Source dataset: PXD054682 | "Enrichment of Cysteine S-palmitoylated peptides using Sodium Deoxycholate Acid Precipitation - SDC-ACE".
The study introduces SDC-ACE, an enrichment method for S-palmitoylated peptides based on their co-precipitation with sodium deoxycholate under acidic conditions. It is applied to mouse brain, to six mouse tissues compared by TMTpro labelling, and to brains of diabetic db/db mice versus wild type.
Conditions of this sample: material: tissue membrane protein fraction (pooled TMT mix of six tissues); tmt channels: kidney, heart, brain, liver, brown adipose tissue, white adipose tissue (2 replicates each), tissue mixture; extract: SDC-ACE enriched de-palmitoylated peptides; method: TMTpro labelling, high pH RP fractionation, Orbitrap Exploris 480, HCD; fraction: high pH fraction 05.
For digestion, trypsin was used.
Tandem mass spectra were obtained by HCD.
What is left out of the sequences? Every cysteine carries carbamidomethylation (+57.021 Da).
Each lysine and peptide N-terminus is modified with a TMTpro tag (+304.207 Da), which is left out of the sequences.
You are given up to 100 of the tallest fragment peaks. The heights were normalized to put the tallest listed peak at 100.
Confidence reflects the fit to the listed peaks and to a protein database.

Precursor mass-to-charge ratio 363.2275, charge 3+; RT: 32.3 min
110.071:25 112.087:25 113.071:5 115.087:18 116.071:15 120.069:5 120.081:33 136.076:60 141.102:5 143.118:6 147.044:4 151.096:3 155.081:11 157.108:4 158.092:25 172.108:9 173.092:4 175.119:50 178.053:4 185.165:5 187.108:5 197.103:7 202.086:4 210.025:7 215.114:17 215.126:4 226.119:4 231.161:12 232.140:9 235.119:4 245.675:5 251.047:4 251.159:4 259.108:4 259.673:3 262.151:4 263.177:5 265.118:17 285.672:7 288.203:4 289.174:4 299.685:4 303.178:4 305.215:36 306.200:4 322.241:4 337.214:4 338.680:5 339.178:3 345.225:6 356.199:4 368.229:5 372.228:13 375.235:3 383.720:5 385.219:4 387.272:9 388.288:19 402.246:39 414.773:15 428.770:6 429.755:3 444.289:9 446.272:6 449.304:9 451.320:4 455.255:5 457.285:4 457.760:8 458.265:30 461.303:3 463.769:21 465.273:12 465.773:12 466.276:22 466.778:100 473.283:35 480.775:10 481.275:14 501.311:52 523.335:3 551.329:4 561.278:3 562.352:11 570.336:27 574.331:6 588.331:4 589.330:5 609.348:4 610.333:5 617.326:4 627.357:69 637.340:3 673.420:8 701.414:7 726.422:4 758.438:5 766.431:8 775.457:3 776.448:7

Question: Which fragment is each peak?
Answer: 112.087: imm R-NH3 | 157.108: y_1-H2O | 158.092: y_1-NH3 | 175.119: y_1 | 215.114: y_2-NH3 | 226.119: int GPA | 231.161: b_1++ | 232.140: y_2 | 251.159: b_2-NH3++ | 259.673: b_2++ | 285.672: y_6++ | 299.685: b_3-NH3++ | 305.215: intact tag | 345.225: y_3 | 372.228: b_5++ | 385.219: y_4-NH3 | 402.246: y_4 | 428.770: b_6++ | 457.285: b_7++ | 473.283: y_5 | 501.311: b_2-NH3 | 570.336: y_6 | 610.333: y_7-NH3 | 627.357: y_7 | 726.422: b_5-NH3

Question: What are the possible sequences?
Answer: RGPAGIGR (confidence 0.99)

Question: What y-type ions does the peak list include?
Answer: y1, y2, y3, y4, y5, y6 and y7.

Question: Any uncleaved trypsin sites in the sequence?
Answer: Missed cleavages: 1; C-terminal to R1.

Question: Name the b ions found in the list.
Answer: b1, b2, b5, b6 and b7.